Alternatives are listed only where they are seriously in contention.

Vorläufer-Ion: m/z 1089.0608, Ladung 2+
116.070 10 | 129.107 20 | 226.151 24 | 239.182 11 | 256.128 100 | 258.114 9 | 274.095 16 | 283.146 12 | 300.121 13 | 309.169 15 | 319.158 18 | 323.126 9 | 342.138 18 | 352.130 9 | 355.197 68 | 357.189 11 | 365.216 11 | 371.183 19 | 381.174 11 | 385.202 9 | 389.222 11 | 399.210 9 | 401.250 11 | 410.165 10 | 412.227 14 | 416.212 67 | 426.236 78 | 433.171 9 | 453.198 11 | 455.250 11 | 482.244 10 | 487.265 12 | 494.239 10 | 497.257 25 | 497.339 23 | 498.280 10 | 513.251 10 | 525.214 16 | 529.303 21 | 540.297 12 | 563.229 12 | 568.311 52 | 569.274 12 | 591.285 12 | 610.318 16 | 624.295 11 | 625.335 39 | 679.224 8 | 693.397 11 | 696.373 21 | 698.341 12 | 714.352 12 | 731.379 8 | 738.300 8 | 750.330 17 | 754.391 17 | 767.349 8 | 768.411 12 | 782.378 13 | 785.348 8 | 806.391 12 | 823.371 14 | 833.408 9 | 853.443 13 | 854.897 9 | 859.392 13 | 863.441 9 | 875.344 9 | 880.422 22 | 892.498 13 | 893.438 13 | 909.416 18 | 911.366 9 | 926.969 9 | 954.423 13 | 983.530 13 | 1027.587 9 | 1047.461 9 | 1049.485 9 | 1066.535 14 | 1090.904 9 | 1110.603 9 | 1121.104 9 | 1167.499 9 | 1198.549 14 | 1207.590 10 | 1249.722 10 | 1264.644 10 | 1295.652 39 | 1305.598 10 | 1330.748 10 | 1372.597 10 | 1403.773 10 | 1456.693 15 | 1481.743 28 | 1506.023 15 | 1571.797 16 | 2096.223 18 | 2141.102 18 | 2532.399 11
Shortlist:
1) [+42.0106]-AAAVAAAGAGEPQSPDELLPKGD, near certain, 99%
PTMs: acetylation on the N-terminus
Mass error: +19.4 ppm
Cleavages seen: 13 of 22
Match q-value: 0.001
Protein: Mitochondrial import receptor subunit TOM22 homolog (TOMM22, Q9NS69)
Measured neutral mass: 2176.107 Da
Assigned peaks:
ion	m/z
y3+ +KGD	319.158
y4+ +P	416.212
y5+ +L	529.303
y9+	983.530
y11+ +QS	1198.549
y12+ +P	1295.652
y14+ +GE	1481.743
b3+ +[+42.0106]-AAA	256.128
b4+ +V	355.197
b5+ +A	426.236
b6+ +A	497.257
b7+ +A	568.311
b8+ +G	625.335
b9+ +A	696.373
y7-NH3+	754.391
y11-NH3++	591.285
int AGE	258.114
int SPD	300.121

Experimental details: Species: Homo sapiens. Experimental condition: run type: fraction series; strain: IHW09100; material: HLA-homozygous B lymphoblastoid cells; medium: RPMI with 15% fetal bovine serum and sodium pyruvate; extract: HLA-DQ-bound peptides (SPVL3 antibody affinity eluate); fraction: RP-HPLC fraction 22. Digestion protocol: none (no protease). Data were collected on TripleTOF 5600.